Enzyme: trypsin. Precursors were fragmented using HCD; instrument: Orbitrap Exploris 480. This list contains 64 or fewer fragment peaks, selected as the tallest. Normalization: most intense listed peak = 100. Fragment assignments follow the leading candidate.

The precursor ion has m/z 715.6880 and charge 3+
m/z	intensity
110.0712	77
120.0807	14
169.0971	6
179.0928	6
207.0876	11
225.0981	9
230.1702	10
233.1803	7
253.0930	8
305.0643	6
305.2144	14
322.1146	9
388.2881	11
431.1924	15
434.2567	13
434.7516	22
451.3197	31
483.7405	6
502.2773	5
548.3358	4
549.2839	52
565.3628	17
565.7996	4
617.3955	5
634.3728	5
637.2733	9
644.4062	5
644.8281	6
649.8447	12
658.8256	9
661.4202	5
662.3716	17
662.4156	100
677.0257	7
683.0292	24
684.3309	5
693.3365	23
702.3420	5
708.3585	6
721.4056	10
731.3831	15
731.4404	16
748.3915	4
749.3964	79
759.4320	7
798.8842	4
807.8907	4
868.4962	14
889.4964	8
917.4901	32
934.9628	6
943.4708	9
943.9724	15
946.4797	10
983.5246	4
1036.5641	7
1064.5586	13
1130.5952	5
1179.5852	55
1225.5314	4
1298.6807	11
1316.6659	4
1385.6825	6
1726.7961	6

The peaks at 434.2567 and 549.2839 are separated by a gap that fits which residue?
Observed 115.0272, residue mass 115.0269, matched to aspartate (D).

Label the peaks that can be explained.
| m/z | ion |
|---|---|
| 451.3197 | y1 |
| 565.3628 | y2 |
| 662.4156 | y3 |
| 483.7405 | y5 2+ |
| 798.8842 | y11 2+ |
| 434.2567 | b1 |
| 549.2839 | b2 |
| 662.3716 | b3 |
| 749.3964 | b4 |
| 917.4901 | b6 |
| 1064.5586 | b7 |
| 1179.5852 | b8 |
| 658.8256 | b9 2+ |
| 548.3358 | y2-NH3 |
| 644.4062 | y3-H2O |
| 731.4404 | y4-H3PO4 |
| 868.4962 | y5-H3PO4 |
| 434.7516 | y5-H3PO4 2+ |
| 983.5246 | y6-H3PO4 |
| 1130.5952 | y7-H3PO4 |
| 565.7996 | y7-H3PO4 2+ |
| 1298.6807 | y9-H3PO4 |
| 649.8447 | y9-H3PO4 2+ |
| 731.3831 | b4-H2O |
| 693.3365 | b10-H3PO4 2+ |
| 634.3728 | a3 |
| 721.4056 | a4 |
| 889.4964 | a6 |
| 1036.5641 | a7 |
| 683.0292 | p-H3PO4 3+ |
| 169.0971 | internal PA |
| 225.0981 | internal DH-CO |
| 253.0930 | internal DH |
| 305.0643 | internal HS[+79.9663] |
| 431.1924 | internal PAFD |
| 110.0712 | imm H |
| 120.0807 | imm F |
| 305.2144 | tag ion |

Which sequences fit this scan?
[+304.2071]-EDLSPAFDHS[+79.9663]PNK[+304.2071]
Conf.: 99%
Could also be: -

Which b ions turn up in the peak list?
b1, b2, b3, b4, b6, b7, b8 and b9.

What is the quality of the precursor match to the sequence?
From the calculated m/z, 715.6885, an error of -0.7 ppm follows.